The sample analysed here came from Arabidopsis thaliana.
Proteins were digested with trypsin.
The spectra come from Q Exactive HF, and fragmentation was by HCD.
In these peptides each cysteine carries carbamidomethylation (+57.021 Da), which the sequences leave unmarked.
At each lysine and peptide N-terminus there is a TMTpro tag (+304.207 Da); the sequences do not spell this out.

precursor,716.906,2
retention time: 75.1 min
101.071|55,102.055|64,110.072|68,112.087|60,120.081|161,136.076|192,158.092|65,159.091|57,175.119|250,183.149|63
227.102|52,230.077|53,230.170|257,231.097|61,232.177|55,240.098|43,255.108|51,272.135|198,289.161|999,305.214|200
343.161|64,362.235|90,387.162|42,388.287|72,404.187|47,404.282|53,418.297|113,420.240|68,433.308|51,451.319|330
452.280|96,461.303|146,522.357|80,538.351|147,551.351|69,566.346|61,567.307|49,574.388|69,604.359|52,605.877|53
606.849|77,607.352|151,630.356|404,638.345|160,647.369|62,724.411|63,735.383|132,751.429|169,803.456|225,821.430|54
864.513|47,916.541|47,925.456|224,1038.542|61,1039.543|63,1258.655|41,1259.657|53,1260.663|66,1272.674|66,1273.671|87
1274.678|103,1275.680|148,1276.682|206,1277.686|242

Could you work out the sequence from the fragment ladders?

The precursor, m/z 716.906 with charge state 2+, has neutral mass 1431.797 Da.

Reading from the C-terminal end, the y series starts at water plus a proton (19.018):
y1 175.119: +156.101 = R
y2 289.161: +114.042 = N
y3 404.187: +115.026 = D
y5 630.356: +226.169 = a mass that would fit L/I + L/I
What remains between the final y ion and the whole peptide (MH+)? 802.45 = a gap that this step does not resolve

Starting from a proton (1.007), the b series reads from the N-terminus:
b1 362.235: +361.228 = G with the terminal +304.21
b2 461.303: +99.068 = V
b3 574.388: +113.085 = L/I
b5 803.456: +229.068 = a mass that would fit D + N
b6 916.541: +113.085 = L/I

Given the precursor mass, the b ion at 916.541 and the y ion at 404.187 break bonds that are 113.08 apart: L/I

These steps get as far as GVL[229.068 Da]LLDNR, leaving the gaps open. L is written for L/I.

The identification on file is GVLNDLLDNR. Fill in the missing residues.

229.068: ND, 229.070 by calculation
Its calculated mass is 1431.801 Da, and the precursor gives 1431.797.

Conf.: high, 99%
Annotation:
112.087,immonium R-17
158.092,y(1)-17
175.119,y(1)
272.135,y(2)-17
289.161,y(2)
305.214,intact tag
343.161,int LND
362.235,b(1)
387.162,y(3)-17
404.187,y(3)
433.308,a(2)
461.303,b(2)
574.388,b(3)
630.356,y(5)
803.456,b(5)
916.541,b(6)